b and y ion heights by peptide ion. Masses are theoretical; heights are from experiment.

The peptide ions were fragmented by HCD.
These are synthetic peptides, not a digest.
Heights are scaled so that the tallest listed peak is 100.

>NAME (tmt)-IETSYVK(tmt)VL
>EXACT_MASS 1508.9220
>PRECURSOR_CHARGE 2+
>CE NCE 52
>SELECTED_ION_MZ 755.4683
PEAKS
(343.254 100) [b1]
(472.297 94) [b2]
(231.170 62) [y2]
(660.377 55) [b4]
(573.345 49) [b3]
(823.440 15) [b5]
(344.252 13) [y4++]
(922.508 4) [b6]
(687.497 2) [y4]

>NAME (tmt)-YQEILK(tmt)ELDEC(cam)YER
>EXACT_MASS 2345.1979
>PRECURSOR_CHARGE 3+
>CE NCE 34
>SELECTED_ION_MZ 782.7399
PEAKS
(795.961 100) [b9++]
(756.298 60) [y5]
(175.119 40) [y1]
(681.905 27) [b7++]
(393.234 20) [b1]
(617.384 20) [b6++]
(650.335 20) [b3]
(738.447 20) [b8++]
(860.482 20) [b10++]
(1086.550 20) [b13++]
(627.255 13) [y4]
(763.419 13) [b4]
(848.943 13) [y11++]
(940.497 13) [b11++]
(977.493 13) [y13++]
(521.292 7) [b2]
(735.858 7) [y9++]
(792.400 7) [y10++]
(913.464 7) [y12++]
(984.409 7) [y7]

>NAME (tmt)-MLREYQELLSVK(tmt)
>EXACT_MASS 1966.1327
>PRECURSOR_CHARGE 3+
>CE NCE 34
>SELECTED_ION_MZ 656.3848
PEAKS
(562.376 100) [y3]
(590.305 96) [b7++]
(376.276 66) [y1]
(646.847 61) [b8++]
(675.460 38) [y4]
(703.389 34) [b9++]
(475.344 31) [y2]
(525.784 19) [b6++]
(380.223 15) [b4++]
(746.905 15) [b10++]
(315.702 11) [b3++]
(788.544 11) [y5]
(461.755 9) [b5++]
(361.211 7) [b1]
(803.972 5) [y11++]
(917.587 4) [y6]
(338.234 3) [y4++]
(474.295 3) [b2]
(796.439 3) [b11++]
(1179.603 3) [b7]
(1292.687 1) [b8]

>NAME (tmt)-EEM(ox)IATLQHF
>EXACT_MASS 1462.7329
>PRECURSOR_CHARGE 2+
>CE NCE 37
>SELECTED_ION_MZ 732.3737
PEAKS
(303.145 100) [y2]
(635.291 58) [b3]
(920.460 58) [b6]
(748.375 51) [b4]
(819.412 44) [b5]
(488.255 36) [b2]
(1161.602 30) [b8]
(359.213 21) [b1]
(1033.544 20) [b7]
(166.086 11) [y1]
(645.336 9) [y5]
(431.204 7) [y3]

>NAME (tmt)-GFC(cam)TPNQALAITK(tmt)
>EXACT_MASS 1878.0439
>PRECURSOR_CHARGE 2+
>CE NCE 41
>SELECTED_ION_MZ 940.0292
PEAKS
(594.291 100) [b3]
(695.338 88) [b4]
(477.323 84) [y2]
(287.192 73) [b1]
(434.260 67) [b2]
(376.276 65) [y1]
(661.445 38) [y4]
(590.407 35) [y3]
(1034.493 28) [b7]
(906.434 24) [b6]
(1105.530 23) [b8]
(774.529 17) [y5]
(845.566 11) [y6]
(1218.614 11) [b9]
(1184.720 6) [y9]
(1289.651 6) [b10]
(792.391 2) [b5]
(487.316 1) [y7++]
(1087.667 1) [y8]

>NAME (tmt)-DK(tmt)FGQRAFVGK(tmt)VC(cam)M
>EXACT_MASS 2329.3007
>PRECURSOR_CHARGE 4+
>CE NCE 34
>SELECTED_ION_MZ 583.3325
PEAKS
(310.089 100) [y2]
(662.711 81) [y13+++]
(823.437 78) [y5]
(345.197 72) [b1]
(397.573 69) [b6+++]
(674.414 56) [b12+++]
(641.391 50) [b11+++]
(425.265 41) [b3++]
(351.731 38) [b2++]
(517.805 38) [b5++]
(453.776 31) [b4++]
(150.058 22) [y1]
(470.275 22) [b8+++]
(922.505 19) [y6]
(522.305 16) [b10+++]
(766.415 16) [y4]
(782.954 16) [b10++]
(409.157 12) [y3]
(503.298 12) [b9+++]
(704.909 12) [b8++]
(741.400 12) [y11++]
(814.934 12) [y12++]
(1069.574 12) [y7]
(1140.611 12) [y8]
(648.860 9) [y9++]
(727.757 9) [b13+++]

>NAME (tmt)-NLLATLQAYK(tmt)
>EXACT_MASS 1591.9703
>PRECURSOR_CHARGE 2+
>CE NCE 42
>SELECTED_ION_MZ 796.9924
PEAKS
(344.213 100) [b1]
(457.297 75) [b2]
(570.381 59) [b3]
(376.276 43) [y1]
(641.418 41) [b4]
(539.339 31) [y2]
(610.376 31) [y3]
(742.466 29) [b5]
(738.435 17) [y4]
(851.519 11) [y5]
(1023.604 11) [y7]
(952.567 10) [y6]
(983.609 10) [b7]
(855.550 8) [b6]
(1054.646 5) [b8]
(1136.688 4) [y8]
(1249.772 2) [y9]
(1217.709 1) [b9]

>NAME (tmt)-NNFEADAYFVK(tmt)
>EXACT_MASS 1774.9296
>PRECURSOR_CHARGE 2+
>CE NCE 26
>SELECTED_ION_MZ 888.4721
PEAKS
(856.513 100) [y5]
(376.276 86) [y1]
(920.431 74) [b6]
(734.367 35) [b4]
(1400.668 34) [b10]
(1154.532 33) [b8]
(475.344 29) [y2]
(1042.577 28) [y7]
(622.413 27) [y3]
(991.468 26) [b7]
(785.476 25) [y4]
(344.213 21) [b1]
(605.324 19) [b3]
(1301.600 18) [b9]
(458.256 16) [b2]
(1432.731 16) [y10]
(1171.620 14) [y8]
(805.404 12) [b5]
(971.540 11) [y6]

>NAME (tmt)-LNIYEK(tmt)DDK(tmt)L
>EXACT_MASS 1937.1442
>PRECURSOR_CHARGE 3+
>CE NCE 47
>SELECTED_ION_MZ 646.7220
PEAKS
(457.297 100) [b2]
(489.360 66) [y2]
(343.254 61) [b1]
(570.381 33) [b3]
(604.387 26) [y3]
(733.445 15) [b4]
(862.487 13) [b5]
(719.414 12) [y4]
(667.890 7) [b7++]
(725.403 7) [b8++]
(538.839 3) [y5++]
(603.361 3) [y6++]
(798.456 3) [y9++]
(1368.777 3) [y7]
(1076.672 2) [y5]
(1205.714 2) [y6]

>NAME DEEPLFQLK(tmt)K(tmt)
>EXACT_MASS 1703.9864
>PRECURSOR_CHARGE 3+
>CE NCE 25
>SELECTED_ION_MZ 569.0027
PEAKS
(666.444 100) [y7++]
(561.376 34) [y5++]
(245.077 25) [b2]
(487.842 24) [y4++]
(423.812 15) [y3++]
(730.966 14) [y8++]
(367.270 11) [y2++]
(374.119 11) [b3]
(617.918 10) [y6++]
(376.276 8) [y1]
(471.172 2) [b4]
(584.256 2) [b5]
(731.325 2) [b6]

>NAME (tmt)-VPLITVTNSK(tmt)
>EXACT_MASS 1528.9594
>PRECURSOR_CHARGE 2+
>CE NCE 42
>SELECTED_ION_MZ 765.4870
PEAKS
(329.239 100) [b1]
(678.398 23) [y4]
(463.308 18) [y2]
(376.276 17) [y1]
(878.514 14) [y6]
(577.351 13) [y3]
(539.375 12) [b3]
(777.467 9) [y5]
(426.291 8) [b2]
(652.460 5) [b4]
(991.599 5) [y7]
(753.507 4) [b5]
(1201.735 4) [y9]
(852.576 1) [b6]
(1104.683 1) [y8]